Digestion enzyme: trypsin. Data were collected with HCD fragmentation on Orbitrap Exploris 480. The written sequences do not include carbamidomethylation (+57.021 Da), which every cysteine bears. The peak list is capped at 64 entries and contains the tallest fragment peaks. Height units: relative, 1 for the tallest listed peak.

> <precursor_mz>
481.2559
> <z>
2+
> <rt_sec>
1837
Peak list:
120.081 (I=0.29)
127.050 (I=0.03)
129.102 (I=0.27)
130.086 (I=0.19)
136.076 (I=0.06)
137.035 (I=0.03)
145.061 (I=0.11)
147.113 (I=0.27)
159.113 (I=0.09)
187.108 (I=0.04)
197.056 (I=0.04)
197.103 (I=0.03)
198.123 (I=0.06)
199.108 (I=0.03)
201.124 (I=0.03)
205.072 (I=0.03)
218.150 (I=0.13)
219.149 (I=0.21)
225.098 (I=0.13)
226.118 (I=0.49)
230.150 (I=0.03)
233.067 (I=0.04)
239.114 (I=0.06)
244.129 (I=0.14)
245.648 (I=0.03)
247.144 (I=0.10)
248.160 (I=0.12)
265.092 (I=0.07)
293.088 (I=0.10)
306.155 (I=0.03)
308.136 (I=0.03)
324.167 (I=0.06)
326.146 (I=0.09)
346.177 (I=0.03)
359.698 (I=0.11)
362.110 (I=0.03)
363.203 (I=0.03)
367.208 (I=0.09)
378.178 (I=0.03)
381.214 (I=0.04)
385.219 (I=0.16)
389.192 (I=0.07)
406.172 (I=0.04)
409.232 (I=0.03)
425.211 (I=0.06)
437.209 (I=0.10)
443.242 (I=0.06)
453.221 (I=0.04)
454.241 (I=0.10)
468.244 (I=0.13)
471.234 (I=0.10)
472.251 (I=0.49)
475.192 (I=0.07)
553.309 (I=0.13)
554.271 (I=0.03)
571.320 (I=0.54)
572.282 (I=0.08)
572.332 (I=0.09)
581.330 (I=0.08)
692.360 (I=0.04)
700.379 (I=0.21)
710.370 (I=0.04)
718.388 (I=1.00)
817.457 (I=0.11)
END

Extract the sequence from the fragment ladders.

With m/z 481.2559 and charge 2+, the precursor has a neutral mass of 960.497 Da.

y-ion series, C-terminus onward, starting at 19.018 (water plus a proton):
y1 147.113: +128.095 = K
y2 248.160: +101.047 = T
y3 385.219: +137.059 = H
y4 472.251: +87.032 = S
y5 571.320: +99.069 = V
y6 718.388: +147.068 = F
y7 817.457: +99.069 = V
Remainder from the last y ion to MH+: 144.05 = a gap (could be G + S, in either order)

Here is the b series, read from the N-terminus and starting from a proton (1.007):
b2 145.061: +144.054 = a gap (could be G + S, in either order)
b3 244.129: +99.068 = V

Sequence with mass gaps: <144.054>VFVSHTK.

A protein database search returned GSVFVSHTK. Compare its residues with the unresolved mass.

Gap 144.054 -> GS (144.053)
The whole peptide comes to 960.503 Da, against 960.497 measured.

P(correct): 90%
Peak assignments: 120.08 is Imm-F | 127.05 is b2-H2O | 129.10 is y1-H2O | 130.09 is y1-NH3 | 145.06 is b2 | 147.11 is y1 | 159.11 is int SV-CO | 187.11 is int SV | 197.10 is int SH-CO | 219.15 is int VF-CO | 225.10 is int SH | 226.12 is b3-H2O | 230.15 is y2-H2O | 239.11 is int HT | 244.13 is b3 | 247.14 is int VF | 248.16 is y2 | 306.16 is int VSH-H2O | 308.14 is int SHT-H2O | 324.17 is int VSH | 326.15 is int SHT | 359.70 is y6++ | 367.21 is y3-H2O | 385.22 is y3 | 409.23 is y7++ | 425.21 is int VSHT | 454.24 is y4-H2O | 471.23 is int FVSH | 472.25 is y4 | 553.31 is y5-H2O | 571.32 is y5 | 700.38 is y6-H2O | 718.39 is y6 | 817.46 is y7